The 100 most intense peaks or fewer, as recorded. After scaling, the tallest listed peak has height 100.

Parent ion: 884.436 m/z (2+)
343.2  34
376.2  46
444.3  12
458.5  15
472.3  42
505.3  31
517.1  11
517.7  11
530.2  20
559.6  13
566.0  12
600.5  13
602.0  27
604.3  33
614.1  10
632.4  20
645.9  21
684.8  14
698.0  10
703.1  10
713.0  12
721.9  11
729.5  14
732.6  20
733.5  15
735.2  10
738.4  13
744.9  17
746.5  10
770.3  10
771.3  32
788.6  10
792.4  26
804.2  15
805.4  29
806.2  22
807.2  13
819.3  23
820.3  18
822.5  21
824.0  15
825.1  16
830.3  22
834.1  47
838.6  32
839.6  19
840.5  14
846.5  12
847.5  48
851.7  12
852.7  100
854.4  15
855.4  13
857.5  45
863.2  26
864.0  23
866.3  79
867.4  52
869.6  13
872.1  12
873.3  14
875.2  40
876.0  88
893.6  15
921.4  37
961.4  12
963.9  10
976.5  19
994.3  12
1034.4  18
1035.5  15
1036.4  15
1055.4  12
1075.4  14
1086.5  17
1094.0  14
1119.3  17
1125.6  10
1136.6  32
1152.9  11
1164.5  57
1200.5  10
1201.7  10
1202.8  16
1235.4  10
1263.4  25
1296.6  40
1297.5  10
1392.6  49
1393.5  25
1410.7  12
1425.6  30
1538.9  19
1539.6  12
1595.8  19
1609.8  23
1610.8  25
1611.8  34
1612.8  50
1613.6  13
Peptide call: (tmt)-LEC(cam)C(cam)ENEVEK(tmt), probability 99%
PTMs: a TMT 6/10/11-plex tag on the N-terminus, carbamidomethylation on C3, carbamidomethylation on C4 and a TMT 6/10/11-plex tag on K10
Monoisotopic mass: 1766.8585 Da
Share of listed intensity explained: 28%
Backbone bonds with an ion: 8 of 9
Protein: NEDD8 ultimate buster 1 (NUB1, Q9Y5A7)
Location: 49-58
Protein's organism: Homo sapiens
Observed mass: 1766.857 Da
Interpreted peaks: 343.2 b1, 376.2 y1, 444.3 a2, 472.3 b2, 505.3 y2, 604.3 a3 or y3, 632.4 b3, 792.4 b4, 847.5 y5, 875.2 p-H2O^2+, 921.4 b5, 976.5 y6, 1136.6 y7, 1164.5 b7, 1296.6 y8, 1297.5 y8 M+1, 1392.6 b9, 1393.5 b9 M+1, 1425.6 y9

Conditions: Biological source: Homo sapiens. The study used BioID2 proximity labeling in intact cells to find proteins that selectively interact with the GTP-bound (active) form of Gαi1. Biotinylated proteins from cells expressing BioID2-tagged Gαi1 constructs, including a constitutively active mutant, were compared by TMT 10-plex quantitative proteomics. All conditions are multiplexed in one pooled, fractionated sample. Enzymatic digestion was performed using trypsin. The spectra come from Orbitrap Fusion, and fragmentation was by CID. Expect fragment mass errors of up to 0.5 m/z.